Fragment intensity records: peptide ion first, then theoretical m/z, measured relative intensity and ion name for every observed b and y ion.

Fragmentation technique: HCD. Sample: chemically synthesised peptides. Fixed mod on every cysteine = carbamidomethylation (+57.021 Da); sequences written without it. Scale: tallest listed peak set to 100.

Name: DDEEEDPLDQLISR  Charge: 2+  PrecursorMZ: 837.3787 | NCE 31
{175.1190, 17} <y1>, {231.0612, 34} <b2>, {262.1510, 35} <y2>, {360.1038, 32} <b3>, {375.2350, 18} <y3>, {471.2744, 6} <y8^2>, {488.3191, 13} <y4>, {489.1464, 11} <b4>, {593.3091, 5} <y10^2>, {616.3777, 28} <y5>,
{618.1890, 6} <b5>, {731.4046, 21} <y6>, {733.2159, 1} <b6>, {830.2687, 3} <b7>, {844.4887, 8} <y7>, {941.5414, 100} <y8>, {1056.5684, 33} <y9>, {1185.6110, 17} <y10>, {1314.6536, 5} <y11>, {1412.6063, 1} <b12>

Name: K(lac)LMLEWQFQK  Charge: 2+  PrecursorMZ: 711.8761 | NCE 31
{147.1128, 100} <y1>, {275.1714, 4} <y2>, {314.2074, 55} <b2>, {368.6925, 6} <y5^2>, {422.2398, 31} <y3>, {445.2479, 49} <b3>, {550.2984, 20} <y4>, {555.2761, 3} <y8^2>, {558.3320, 3} <b4>, {638.8234, 1} <b9^2>,
{687.3746, 1} <b5>, {736.3777, 57} <y5>, {865.4203, 9} <y6>, {978.5043, 48} <y7>, {1001.5125, 4} <b7>, {1109.5448, 81} <y8>, {1222.6289, 24} <y9>, {1276.6394, 2} <b9>

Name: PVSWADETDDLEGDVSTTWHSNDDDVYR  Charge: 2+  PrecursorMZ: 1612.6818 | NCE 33
{437.2507, 100} <y3>, {983.4065, 95} <y8>, {1116.4480, 96} <b10>, {1120.4653, 96} <y9>

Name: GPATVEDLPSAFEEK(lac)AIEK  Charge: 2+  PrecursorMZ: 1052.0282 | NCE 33
{147.1128, 13} <y1>, {155.0815, 48} <b2>, {226.1186, 41} <b3>, {276.1554, 22} <y2>, {327.1663, 32} <b4>, {389.2395, 16} <y3>, {426.2347, 14} <b5>, {460.2766, 23} <y4>, {555.2773, 10} <b6>, {660.3926, 39} <y5>,
{670.3043, 14} <b7>, {789.4352, 23} <y6>, {918.4778, 14} <y7>, {1065.5463, 17} <y8>, {1136.5834, 9} <y9>, {1223.6154, 10} <y10>, {1320.6682, 100} <y11>, {1433.7522, 12} <y12>, {1548.7792, 11} <y13>, {1677.8218, 13} <y14>

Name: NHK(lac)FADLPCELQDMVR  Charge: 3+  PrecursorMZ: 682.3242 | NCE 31
{175.1190, 42} <y1>, {203.1176, 9} <y3^2>, {252.1091, 44} <b2>, {274.1874, 20} <y2>, {335.6690, 9} <b5^2>, {381.2024, 8} <y6^2>, {393.1825, 10} <b6^2>, {405.2278, 46} <y3>, {449.7245, 2} <b7^2>, {452.2252, 71} <b3>,
{498.2509, 8} <b8^2>, {520.2548, 37} <y4>, {599.2936, 32} <b4>, {648.3134, 64} <y5>, {670.3307, 11} <b5>, {688.3209, 1} <y11^2>, {761.3975, 39} <y6>, {785.3577, 100} <b6>, {890.4400, 42} <y7>, {898.4418, 81} <b7>,
{995.4945, 4} <b8>

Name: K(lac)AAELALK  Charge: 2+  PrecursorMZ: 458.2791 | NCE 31
{147.1128, 62} <y1>, {260.1969, 38} <y2>, {328.6843, 3} <b6^2>, {331.2340, 18} <y3>, {343.1976, 28} <b3>, {444.3181, 12} <y4>, {472.2402, 12} <b4>, {573.3607, 29} <y5>, {585.3243, 12} <b5>, {644.3978, 100} <y6>,
{656.3614, 16} <b6>, {715.4349, 65} <y7>, {769.4454, 1} <b7>

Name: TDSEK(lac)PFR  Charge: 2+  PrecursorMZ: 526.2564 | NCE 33
{175.1190, 100} <y1>, {217.0819, 32} <b2>, {304.1139, 2} <b3>, {310.1818, 2} <y4^2>, {419.2401, 22} <y3>, {619.3562, 14} <y4>, {748.3988, 10} <y5>, {835.4308, 24} <y6>, {950.4578, 8} <y7>